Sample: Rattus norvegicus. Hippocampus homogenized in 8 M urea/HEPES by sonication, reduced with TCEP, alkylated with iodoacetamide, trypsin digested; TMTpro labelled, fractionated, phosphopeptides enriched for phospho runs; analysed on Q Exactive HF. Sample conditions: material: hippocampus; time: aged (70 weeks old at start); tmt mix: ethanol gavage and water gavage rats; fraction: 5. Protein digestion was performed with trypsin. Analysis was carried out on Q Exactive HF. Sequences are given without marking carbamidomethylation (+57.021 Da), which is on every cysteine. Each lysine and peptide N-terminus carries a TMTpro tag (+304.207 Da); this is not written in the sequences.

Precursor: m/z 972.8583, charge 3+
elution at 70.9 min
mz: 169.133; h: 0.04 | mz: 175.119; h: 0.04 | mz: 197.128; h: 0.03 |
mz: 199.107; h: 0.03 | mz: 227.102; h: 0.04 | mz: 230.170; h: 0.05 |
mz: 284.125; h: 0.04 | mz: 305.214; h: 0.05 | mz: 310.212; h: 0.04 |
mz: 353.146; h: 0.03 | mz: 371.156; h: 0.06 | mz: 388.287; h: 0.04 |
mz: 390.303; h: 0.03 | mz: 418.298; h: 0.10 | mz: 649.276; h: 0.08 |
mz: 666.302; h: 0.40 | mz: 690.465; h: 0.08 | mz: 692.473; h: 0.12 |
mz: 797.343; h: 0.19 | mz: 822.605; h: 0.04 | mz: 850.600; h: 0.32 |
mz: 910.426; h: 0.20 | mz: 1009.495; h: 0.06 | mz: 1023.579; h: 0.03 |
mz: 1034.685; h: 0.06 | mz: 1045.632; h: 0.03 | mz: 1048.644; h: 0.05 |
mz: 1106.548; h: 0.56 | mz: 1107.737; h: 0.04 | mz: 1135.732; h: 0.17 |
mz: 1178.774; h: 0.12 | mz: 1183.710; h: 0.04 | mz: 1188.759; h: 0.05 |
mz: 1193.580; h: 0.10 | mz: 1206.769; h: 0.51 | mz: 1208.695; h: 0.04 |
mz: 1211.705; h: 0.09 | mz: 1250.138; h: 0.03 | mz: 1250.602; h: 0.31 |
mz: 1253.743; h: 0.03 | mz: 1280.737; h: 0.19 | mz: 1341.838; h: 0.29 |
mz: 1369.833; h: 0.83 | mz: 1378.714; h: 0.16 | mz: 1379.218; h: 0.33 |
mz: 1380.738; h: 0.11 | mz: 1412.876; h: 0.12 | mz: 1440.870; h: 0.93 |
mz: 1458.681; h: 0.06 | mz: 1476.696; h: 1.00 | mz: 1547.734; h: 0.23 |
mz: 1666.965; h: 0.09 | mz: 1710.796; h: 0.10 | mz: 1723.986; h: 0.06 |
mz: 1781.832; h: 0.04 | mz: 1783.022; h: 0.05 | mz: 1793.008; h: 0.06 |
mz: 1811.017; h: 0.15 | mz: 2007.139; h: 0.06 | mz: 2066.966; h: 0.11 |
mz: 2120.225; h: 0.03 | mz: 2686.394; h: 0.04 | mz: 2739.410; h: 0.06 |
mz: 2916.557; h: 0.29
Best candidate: LKPSTAYAPEGSPVLMPAYCR - 0.99
Mods: only the fixed ones
Calculated mass: 2915.5535 Da
Mass error: -0.1 ppm
Explained intensity: 84%
Bond coverage: 15 of 20
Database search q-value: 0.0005
Taxon: Rattus norvegicus
Order taken from the database: P3-S4, P9-E10, P17-C20
Peaks accounted for:
- 175.119: y1
- 666.302: y5
- 797.343: y6
- 910.426: y7
- 1009.495: y8
- 1106.548: y9
- 1193.580: y10
- 1250.602: y11
- 1476.696: y13
- 1547.734: y14
- 1710.796: y15
- 1781.832: y16
- 2066.966: y19
- 1250.138: y20²⁺
- 418.298: b1
- 850.600: b2
- 1034.685: b4
- 1135.732: b5
- 1206.769: b6
- 1369.833: b7
- 1440.870: b8
- 1666.965: b10
- 1723.986: b11
- 1811.017: b12
- 2007.139: b14
- 2120.225: b15
- 649.276: y5-NH3
- 1458.681: y13-H2O
- 1188.759: b6-H2O
- 1793.008: b12-H2O
- 390.303: a1
- 822.605: a2
- 1107.737: a5
- 1178.774: a6
- 1341.838: a7
- 1412.876: a8
- 1783.022: a12
- 2916.557: precursor
- 169.133: int PV-CO
- 197.128: int PV
- 199.107: int PE-CO
- 227.102: int PE
- 284.125: int PEG
- 310.212: int PVL
- 371.156: int PEGS
- 305.214: intact tag